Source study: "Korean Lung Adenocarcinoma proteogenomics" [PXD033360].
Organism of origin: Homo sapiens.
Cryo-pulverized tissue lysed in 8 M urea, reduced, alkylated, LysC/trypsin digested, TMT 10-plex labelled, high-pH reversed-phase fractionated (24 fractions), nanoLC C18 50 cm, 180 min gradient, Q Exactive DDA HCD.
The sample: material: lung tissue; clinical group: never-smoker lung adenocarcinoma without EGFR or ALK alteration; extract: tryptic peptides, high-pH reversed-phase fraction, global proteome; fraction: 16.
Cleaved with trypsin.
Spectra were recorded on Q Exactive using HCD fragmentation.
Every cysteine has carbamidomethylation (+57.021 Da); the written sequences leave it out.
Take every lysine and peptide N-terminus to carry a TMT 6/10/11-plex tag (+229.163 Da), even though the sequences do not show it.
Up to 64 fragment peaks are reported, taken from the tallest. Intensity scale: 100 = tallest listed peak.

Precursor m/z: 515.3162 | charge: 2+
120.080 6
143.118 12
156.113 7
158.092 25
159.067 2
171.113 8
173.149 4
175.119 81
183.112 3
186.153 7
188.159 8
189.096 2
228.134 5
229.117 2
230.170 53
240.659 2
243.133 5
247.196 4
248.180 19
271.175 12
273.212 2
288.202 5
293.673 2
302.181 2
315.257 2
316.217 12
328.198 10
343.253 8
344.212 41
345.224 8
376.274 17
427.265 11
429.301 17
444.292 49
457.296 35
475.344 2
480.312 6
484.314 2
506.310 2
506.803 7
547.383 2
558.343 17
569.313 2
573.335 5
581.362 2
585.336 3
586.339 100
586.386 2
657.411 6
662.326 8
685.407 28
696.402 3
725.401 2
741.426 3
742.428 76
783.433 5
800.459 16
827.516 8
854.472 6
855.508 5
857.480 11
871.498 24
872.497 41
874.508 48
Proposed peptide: NLEVGIR (high, 99%)
Mods: only the fixed ones
Formula: C42[13C]4H81N12[15N]O13
Monoisotopic mass: 1028.6181 Da
Share of listed intensity explained: 69%
Cleavages seen: 6 of 6
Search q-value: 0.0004
Source protein: Leydig cell tumor 10 kDa protein homolog (C19orf53, Q9UNZ5)
Protein positions: 52-58
Species: Homo sapiens
Neutral mass: 1028.618 Da
Annotated peaks:
143.118 → internal GI-CO
158.092 → y1-NH3
171.113 → internal GI
175.119 → y1
229.117 → internal EV
230.170 → cleaved tag
243.133 → internal LE
271.175 → y2-NH3
288.202 → y2
316.217 → a1
328.198 → y3-NH3
344.212 → b1
345.224 → y3
427.265 → y4-NH3
429.301 → a2
444.292 → y4
457.296 → b2
506.310 → precursor-H2O 2+
506.803 → precursor-NH3 2+
558.343 → a3
569.313 → b3-NH3
573.335 → y5
586.339 → b3
657.411 → a4
685.407 → b4
725.401 → b5-NH3
742.428 → b5
827.516 → a6
855.508 → b6